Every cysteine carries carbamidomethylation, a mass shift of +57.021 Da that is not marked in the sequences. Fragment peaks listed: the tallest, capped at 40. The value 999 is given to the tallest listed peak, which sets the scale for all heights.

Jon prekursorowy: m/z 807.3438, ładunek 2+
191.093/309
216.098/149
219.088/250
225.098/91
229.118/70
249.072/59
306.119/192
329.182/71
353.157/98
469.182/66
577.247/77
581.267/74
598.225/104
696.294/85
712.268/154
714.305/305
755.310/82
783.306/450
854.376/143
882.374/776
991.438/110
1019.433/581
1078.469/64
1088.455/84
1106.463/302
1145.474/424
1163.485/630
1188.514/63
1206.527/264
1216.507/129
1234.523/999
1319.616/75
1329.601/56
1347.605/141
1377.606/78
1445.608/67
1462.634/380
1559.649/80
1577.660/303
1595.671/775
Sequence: [Acetyl]-HGSYENAVHSGALDD, probability 0.40
Measured neutral mass: 1612.673 Da
Matched peaks:
191.093/309 = unassigned
216.098/149 = internal-SGA
219.088/250 = b2-H2O
225.098/91 = internal-HS
229.118/70 = internal-LD
249.072/59 = y2
306.119/192 = b3-H2O
329.182/71 = internal-SGAL
353.157/98 = internal-HSGA
469.182/66 = b4-H2O
577.247/77 = y6
581.267/74 = unassigned
598.225/104 = b5-H2O
696.294/85 = y7-H2O
712.268/154 = b6-H2O
714.305/305 = y7
755.310/82 = unassigned
783.306/450 = b7-H2O
854.376/143 = unassigned
882.374/776 = b8-H2O
991.438/110 = unassigned
1019.433/581 = b9-H2O
1078.469/64 = unassigned
1088.455/84 = unassigned
1106.463/302 = b10-H2O
1145.474/424 = unassigned
1163.485/630 = b11-H2O
1188.514/63 = unassigned
1206.527/264 = unassigned
1216.507/129 = unassigned
1234.523/999 = b12-H2O
1319.616/75 = unassigned
1329.601/56 = unassigned
1347.605/141 = b13-H2O
1377.606/78 = y13
1445.608/67 = unassigned
1462.634/380 = b14-H2O
1559.649/80 = unassigned
1577.660/303 = unassigned
1595.671/775 = unassigned

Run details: Species sampled: Mus musculus. The study identifies proteins that interact with PDCD5 in mouse testis. PDCD5 was immunoprecipitated from wild type mouse testis and the co-purified proteins were identified by LC-MS/MS. Sample conditions: material: testis; genotype: wild type; extract: PDCD5 immunoprecipitate. Proteins were subjected to digestion with trypsin. Spectrometer: Q Exactive Plus. Charge deconvolution was applied to those fragments whose charge was readable.